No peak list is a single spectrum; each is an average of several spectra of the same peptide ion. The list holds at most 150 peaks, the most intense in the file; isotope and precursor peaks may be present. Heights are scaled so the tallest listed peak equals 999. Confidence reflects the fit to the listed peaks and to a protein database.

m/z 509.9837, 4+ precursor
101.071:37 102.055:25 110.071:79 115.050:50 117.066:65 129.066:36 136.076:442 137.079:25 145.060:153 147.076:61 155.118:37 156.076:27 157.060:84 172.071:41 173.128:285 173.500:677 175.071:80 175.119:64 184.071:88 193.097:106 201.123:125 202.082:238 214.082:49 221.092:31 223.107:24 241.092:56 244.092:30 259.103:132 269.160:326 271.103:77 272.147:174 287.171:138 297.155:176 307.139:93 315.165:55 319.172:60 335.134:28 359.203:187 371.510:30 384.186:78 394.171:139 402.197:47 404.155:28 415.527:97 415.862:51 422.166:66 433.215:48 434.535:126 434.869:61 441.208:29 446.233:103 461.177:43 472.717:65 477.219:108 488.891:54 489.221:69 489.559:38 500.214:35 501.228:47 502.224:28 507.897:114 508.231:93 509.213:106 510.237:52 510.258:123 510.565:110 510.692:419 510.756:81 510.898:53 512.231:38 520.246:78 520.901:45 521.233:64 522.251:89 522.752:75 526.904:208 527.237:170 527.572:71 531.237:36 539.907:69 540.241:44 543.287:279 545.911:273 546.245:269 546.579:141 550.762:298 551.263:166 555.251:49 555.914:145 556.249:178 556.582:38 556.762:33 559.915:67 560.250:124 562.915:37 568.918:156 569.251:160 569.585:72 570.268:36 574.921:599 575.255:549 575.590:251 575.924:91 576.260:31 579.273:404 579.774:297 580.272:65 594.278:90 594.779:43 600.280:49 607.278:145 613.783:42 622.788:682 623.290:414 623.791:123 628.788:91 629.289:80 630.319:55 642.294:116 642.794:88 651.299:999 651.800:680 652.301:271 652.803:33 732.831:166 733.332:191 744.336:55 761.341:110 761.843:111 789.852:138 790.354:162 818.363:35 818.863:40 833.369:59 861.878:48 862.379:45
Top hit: GGSISGGGYGSGGGKHSSGGGSRGG
Match probability: 0.99
Calculated monoisotopic mass: 2035.9056 Da
Order not fixed by the main ion series: G14-G20, G21-G25
Explained peaks: 110.071 = Imm-H; 115.050 = b(2)+; 117.066 = internal GS-CO; 136.076 = Imm-Y; 137.079 = Imm-Y isotope; 145.060 = internal GS; 147.076 = internal SS-CO; 157.060 = internal SS-H2O; 172.071 = internal GGG; 173.128 = internal SI-CO; 175.071 = internal SS; 184.071 = b(3)-H2O+; 193.097 = internal GY-CO; 201.123 = internal SI; 202.082 = b(3)+; 221.092 = internal GY; 259.103 = internal SGGG; 287.171 = a(4)+; 297.155 = b(4)-H2O+; 315.165 = b(4)+; 335.134 = internal GGGY; 384.186 = b(5)-H2O+; 402.197 = b(5)+; 415.527 = y(15)+++; 415.862 = y(15)+++ isotope; 433.215 = y(5)+; 434.535 = y(16)+++; 434.869 = y(16)+++ isotope; 441.208 = b(6)-H2O+; 488.891 = y(17)+++; 489.221 = y(17)+++ isotope; 489.559 = y(17)+++ 2nd isotope; 507.897 = y(18)+++; 508.231 = y(18)+++ isotope; 522.251 = y(12)++; 522.752 = y(12)++ isotope; 526.904 = y(19)+++; 527.237 = y(19)+++ isotope; 527.572 = y(19)+++ 2nd isotope; 545.911 = y(20)+++; 546.245 = y(20)+++ isotope; 546.579 = y(20)+++ 2nd isotope; 550.762 = y(13)++; 551.263 = y(13)++ isotope; 555.251 = b(8)-H2O+; 570.268 = y(14)-H2O++; 574.921 = y(21)+++; 575.255 = y(21)+++ isotope; 575.590 = y(21)+++ 2nd isotope; 575.924 = y(21)+++ 3rd isotope; 579.273 = y(14)++; 579.774 = y(14)++ isotope; 580.272 = y(14)++ 2nd isotope; 613.783 = y(15)-H2O++; 622.788 = y(15)++; 623.290 = y(15)++ isotope; 623.791 = y(15)++ 2nd isotope; 642.294 = y(16)-H2O++; 642.794 = y(16)-H2O++ isotope; 651.299 = y(16)++; 651.800 = y(16)++ isotope; 652.301 = y(16)++ 2nd isotope; 652.803 = y(16)++ 3rd isotope; 732.831 = y(17)++; 733.332 = y(17)++ isotope; 761.341 = y(18)++; 761.843 = y(18)++ isotope; 789.852 = y(19)++; 790.354 = y(19)++ isotope; 818.363 = y(20)++; 818.863 = y(20)++ isotope; 861.878 = y(21)++; 862.379 = y(21)++ isotope

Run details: Sample origin: Homo sapiens. Ion dissociation was performed by HCD.